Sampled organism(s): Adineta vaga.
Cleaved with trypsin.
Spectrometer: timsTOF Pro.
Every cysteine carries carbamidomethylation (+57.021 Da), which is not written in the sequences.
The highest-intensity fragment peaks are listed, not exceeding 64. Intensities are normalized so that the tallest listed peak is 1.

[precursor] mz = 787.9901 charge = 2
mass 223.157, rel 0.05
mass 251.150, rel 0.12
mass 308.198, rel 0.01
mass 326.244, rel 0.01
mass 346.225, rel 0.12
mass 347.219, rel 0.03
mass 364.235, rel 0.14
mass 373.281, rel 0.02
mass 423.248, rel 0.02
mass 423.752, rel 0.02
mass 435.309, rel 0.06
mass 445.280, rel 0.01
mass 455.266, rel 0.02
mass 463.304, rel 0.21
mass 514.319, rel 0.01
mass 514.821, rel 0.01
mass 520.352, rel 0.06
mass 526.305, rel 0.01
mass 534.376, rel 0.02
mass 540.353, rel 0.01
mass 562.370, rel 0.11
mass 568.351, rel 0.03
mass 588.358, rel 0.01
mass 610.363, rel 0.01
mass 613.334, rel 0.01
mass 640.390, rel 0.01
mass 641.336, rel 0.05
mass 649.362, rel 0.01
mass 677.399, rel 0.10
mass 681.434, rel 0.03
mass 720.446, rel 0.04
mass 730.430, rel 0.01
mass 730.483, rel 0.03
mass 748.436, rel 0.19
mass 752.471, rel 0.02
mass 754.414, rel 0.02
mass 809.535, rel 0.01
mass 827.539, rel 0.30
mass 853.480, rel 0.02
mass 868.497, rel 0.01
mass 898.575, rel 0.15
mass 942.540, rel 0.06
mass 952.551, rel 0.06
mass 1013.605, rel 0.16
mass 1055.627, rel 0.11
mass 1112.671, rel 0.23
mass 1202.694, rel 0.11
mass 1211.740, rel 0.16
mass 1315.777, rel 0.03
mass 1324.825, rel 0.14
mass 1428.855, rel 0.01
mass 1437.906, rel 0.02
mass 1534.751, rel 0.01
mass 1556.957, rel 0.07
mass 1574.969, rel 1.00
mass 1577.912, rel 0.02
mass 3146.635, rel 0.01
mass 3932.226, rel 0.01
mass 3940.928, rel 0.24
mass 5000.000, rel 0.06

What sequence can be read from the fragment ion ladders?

Precursor neutral mass is 1573.966 Da (m/z 787.9901, charge state 2+).

y series read C-terminus first; origin at water plus a proton (19.018):
y(n) 373.281: +354.263 = a gap (residues unknown)
y(n) 520.352: +147.071 = F
y(n) 730.483: +210.131 = tentatively L/I + P, order unknown
y(n) 827.539: +97.056 = P
y(n) 898.575: +71.036 = A
y(n) 1013.605: +115.030 = D
y(n) 1112.671: +99.066 = V
y(n) 1211.740: +99.069 = V
y(n) 1324.825: +113.085 = L/I
y(n) 1437.906: +113.081 = L/I
Remainder from the last y ion to MH+: 137.07 = H

Reading from the N-terminal end, the b series starts at a proton (1.007):
b2 251.150: +250.143 = tentatively H + L/I, order unknown
b3 364.235: +113.085 = L/I
b4 463.304: +99.069 = V
b5 562.370: +99.066 = V
b6 677.399: +115.029 = D
b7 748.436: +71.037 = A
b9 942.540: +194.104 = tentatively P + P
b10 1055.627: +113.087 = L/I
b11 1202.694: +147.067 = F
b12 1315.777: +113.083 = L/I
b13 1428.855: +113.078 = L/I
Subtract the last b ion from the whole peptide (MH+, less water): 128.11 = K

Given the precursor mass, the b ion at 942.540 and the y ion at 730.483 break bonds that are 97.04 apart: P

Calculated mass 1573.960 Da; matched peptide HLLVVDAPPLFILK. Telling L from I takes more than these masses.

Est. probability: 0.99
What each peak is:
  373.281 y3
  520.352 y4
  730.483 y6
  827.539 y7
  898.575 y8
  1013.605 y9
  1112.671 y10
  1211.740 y11
  1324.825 y12
  1437.906 y13
  251.150 b2
  364.235 b3
  463.304 b4
  562.370 b5
  677.399 b6
  748.436 b7
  423.248 b8^2
  942.540 b9
  1055.627 b10
  1202.694 b11
  1315.777 b12
  1428.855 b13
  346.225 b3-H2O
  730.430 b7-H2O
  223.157 a2
  435.309 a4
  534.376 a5
  1574.969 precursor
  308.198 internal PPL
  326.244 internal LLV
  455.266 internal PPLF
  568.351 internal PPLFI
  681.434 internal PPLFIL
  423.752 b8^2+i